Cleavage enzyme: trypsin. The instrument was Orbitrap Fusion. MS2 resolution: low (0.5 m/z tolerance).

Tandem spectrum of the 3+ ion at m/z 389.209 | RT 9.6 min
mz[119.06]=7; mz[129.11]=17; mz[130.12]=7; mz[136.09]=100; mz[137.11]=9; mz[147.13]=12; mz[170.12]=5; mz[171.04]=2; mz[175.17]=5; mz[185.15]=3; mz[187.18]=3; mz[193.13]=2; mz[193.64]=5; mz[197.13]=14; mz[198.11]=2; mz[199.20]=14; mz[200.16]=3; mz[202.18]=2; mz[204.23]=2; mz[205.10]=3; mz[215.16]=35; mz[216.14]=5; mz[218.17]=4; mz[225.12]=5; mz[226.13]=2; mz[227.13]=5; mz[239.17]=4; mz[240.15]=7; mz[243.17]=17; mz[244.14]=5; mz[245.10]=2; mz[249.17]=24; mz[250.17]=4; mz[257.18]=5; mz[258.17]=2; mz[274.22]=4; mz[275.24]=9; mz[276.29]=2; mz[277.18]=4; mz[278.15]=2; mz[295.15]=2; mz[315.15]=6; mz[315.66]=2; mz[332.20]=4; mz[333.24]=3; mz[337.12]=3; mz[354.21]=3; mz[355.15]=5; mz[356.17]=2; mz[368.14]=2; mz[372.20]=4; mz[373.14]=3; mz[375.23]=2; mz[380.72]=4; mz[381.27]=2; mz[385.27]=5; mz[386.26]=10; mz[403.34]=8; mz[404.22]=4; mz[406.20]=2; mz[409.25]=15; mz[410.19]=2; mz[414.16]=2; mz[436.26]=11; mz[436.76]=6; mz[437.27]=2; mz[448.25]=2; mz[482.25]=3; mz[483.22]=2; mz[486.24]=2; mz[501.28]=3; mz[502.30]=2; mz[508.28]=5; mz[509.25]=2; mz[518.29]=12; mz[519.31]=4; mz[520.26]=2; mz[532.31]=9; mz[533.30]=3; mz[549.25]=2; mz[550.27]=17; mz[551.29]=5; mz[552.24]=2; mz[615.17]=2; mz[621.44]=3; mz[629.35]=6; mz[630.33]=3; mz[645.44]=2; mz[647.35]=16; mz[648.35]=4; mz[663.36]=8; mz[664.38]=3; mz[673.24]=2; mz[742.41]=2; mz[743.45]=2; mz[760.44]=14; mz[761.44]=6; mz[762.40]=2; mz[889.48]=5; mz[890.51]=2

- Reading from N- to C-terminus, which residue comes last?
  Lysine, written K.

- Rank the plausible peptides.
  1. YLELEDQKK (very high)

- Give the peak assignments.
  [(147.13, "y1"), (275.24, "y2"), (403.34, "y3"), (518.29, "y4"), (647.35, "y5"), (760.44, "y6"), (380.72, "y6++"), (889.48, "y7"), (277.18, "b2"), (129.11, "y1-H2O"), (257.18, "y2-H2O"), (385.27, "y3-H2O"), (386.26, "y3-NH3"), (436.26, "y7-H2O++"), (249.17, "a2"), (136.09, "Y immonium"), (761.44, "y6 13C"), (890.51, "y7 13C")]

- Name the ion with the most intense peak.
  m/z 136.09: Y immonium, the immonium ion of tyrosine.

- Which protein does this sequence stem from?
  Phosphonate ABC transporter, periplasmic phosphonate-binding protein (Nmar_0875, A9A1D6), residues 266 to 274.